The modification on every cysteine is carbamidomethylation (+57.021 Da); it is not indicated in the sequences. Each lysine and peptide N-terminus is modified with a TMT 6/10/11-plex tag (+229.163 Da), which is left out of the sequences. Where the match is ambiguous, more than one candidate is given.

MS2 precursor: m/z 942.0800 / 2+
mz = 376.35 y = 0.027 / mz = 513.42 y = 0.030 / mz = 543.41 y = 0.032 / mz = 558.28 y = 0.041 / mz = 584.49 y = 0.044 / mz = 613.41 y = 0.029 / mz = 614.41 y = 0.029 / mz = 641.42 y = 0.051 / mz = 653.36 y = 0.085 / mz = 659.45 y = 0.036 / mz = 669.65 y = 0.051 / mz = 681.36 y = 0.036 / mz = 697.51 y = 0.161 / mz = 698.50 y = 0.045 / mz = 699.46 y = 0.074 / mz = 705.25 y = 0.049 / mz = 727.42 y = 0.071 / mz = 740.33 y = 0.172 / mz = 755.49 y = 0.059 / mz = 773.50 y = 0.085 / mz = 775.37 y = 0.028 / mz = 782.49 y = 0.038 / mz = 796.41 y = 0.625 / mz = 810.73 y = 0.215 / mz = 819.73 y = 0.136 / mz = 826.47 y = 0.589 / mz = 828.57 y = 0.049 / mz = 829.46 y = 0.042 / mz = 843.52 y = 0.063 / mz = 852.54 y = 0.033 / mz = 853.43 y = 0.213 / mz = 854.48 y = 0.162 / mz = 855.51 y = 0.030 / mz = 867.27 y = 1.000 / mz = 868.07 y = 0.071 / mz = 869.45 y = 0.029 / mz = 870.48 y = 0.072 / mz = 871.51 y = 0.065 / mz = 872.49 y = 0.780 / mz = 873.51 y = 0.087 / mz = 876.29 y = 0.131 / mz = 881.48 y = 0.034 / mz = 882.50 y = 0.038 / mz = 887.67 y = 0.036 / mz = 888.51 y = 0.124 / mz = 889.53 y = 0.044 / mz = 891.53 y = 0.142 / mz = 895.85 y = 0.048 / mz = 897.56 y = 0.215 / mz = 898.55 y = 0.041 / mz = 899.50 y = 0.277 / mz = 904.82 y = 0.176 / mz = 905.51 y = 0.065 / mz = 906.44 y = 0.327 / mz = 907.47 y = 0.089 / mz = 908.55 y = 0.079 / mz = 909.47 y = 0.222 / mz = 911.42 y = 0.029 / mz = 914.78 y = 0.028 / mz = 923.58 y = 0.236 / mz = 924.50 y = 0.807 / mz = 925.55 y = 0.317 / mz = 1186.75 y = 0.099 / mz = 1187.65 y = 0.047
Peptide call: IGIAIPLFLGLAQTIGG
Match probability: 0.70
Runners-up: none
Identified fragments: b3+ at 513.42; b4+ at 584.49; y7-H2O+ at 641.42; y7+ at 659.45; a5+ at 669.65; b5+ at 697.51; y8-NH3+ at 699.46; y12+ at 1186.75; y12+ M+1 at 1187.65

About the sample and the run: The sample originates from Synechococcus elongatus PCC 7942 = FACHB-805. Sample conditions: strain: PCC 7942; time: dusk; extract: insoluble pellet fraction. Proteins were digested with trypsin. The spectra come from Orbitrap Fusion Lumos, and fragmentation was by CID. Expect fragment mass errors of up to 0.5 m/z.